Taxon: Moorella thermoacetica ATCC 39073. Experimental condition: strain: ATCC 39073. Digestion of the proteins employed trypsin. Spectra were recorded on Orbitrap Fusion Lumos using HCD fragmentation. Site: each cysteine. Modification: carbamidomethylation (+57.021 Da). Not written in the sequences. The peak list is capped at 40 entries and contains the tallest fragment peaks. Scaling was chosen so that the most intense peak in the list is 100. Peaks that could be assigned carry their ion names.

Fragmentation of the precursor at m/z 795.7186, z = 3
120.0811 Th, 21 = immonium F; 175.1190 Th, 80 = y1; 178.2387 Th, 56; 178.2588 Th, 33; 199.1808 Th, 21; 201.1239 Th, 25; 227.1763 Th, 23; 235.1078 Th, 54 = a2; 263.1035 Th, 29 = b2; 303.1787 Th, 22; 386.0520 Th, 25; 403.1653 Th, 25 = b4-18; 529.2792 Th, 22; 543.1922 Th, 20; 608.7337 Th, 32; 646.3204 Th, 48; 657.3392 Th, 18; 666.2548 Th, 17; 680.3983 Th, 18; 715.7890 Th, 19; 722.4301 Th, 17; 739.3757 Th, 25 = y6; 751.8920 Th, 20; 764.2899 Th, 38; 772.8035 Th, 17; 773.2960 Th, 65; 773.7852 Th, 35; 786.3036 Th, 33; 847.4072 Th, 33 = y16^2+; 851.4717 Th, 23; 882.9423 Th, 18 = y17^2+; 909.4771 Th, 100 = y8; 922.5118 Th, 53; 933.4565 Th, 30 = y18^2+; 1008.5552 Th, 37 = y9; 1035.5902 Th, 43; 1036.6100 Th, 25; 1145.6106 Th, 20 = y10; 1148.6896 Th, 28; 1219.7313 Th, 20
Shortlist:
1. DFGTVTAGSSN(+0.98)TTHVGISYNSLR: more likely than not
Neutral mass: 2384.134 Da